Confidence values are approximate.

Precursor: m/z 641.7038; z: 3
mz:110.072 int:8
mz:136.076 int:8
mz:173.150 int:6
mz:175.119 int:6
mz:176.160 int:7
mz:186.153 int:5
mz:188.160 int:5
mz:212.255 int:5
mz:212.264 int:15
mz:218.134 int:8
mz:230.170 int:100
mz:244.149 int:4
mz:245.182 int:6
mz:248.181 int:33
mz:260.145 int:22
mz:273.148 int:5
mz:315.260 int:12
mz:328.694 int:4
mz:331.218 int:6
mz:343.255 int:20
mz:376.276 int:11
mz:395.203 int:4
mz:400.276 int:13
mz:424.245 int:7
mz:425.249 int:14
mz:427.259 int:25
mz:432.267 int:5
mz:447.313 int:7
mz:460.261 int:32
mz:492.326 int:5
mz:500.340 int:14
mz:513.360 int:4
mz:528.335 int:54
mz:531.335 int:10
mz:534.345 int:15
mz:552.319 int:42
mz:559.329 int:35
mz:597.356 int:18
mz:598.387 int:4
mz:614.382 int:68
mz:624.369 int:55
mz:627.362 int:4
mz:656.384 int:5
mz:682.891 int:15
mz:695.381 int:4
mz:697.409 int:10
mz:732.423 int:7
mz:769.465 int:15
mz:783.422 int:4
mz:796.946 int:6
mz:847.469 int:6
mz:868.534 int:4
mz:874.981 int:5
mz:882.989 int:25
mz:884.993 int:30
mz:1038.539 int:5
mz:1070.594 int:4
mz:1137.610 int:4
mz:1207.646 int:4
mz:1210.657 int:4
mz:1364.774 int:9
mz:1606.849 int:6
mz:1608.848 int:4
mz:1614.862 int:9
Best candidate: (+229.16)-TEVPIVSDRYSAK(+229.16), 99%
Modifications: a TMT 6/10/11-plex tag on the N-terminus and a TMT 6/10/11-plex tag on K13
Formula: C80[13C]8H145N19[15N]2O26
Calculated monoisotopic mass: 1922.0879 Da
Error: +0.9 ppm
Organism: Synechococcus elongatus
Observed mass: 1922.090 Da
Order taken from the database: S7-D8
Ion assignments: 230.170 [cleaved tag] | 559.329 [b3] | 460.261 [b2] | 427.259 [y5^2] | 682.891 [y10^2] | 769.465 [b5] | 534.345 [y3] | 376.276 [y1] | 697.409 [y4] | 531.335 [a3] | 1364.774 [y10] | 136.076 [immonium Y] | 447.313 [y2] | 732.423 [y11^2] | 331.218 [b1] | 796.946 [y12^2] | 1038.539 [y7-NH3] | 656.384 [b4] | 432.267 [a2] | 1137.610 [y8-NH3] | 695.381 [b10^2] | 868.534 [b6] | 1070.594 [b8]

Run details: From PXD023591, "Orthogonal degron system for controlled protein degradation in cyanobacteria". The specimen is from Synechococcus elongatus PCC 7942 = FACHB-805. Acetone precipitation, TFE-assisted reduction/alkylation, trypsin/LysC digestion, C18 StageTip cleanup, TMT labelling and pooling; nanoLC C18 125-min gradient on Q Exactive HF-X, top-15 HCD DDA. Experimental condition: strain: PCC 7942; method: TMT labelling, nanoLC-MS/MS Q Exactive HF-X, HCD DDA; mixed conditions: uninduced, 2 h induced, 4 h induced degron system (3 replicates each). Digested with trypsin.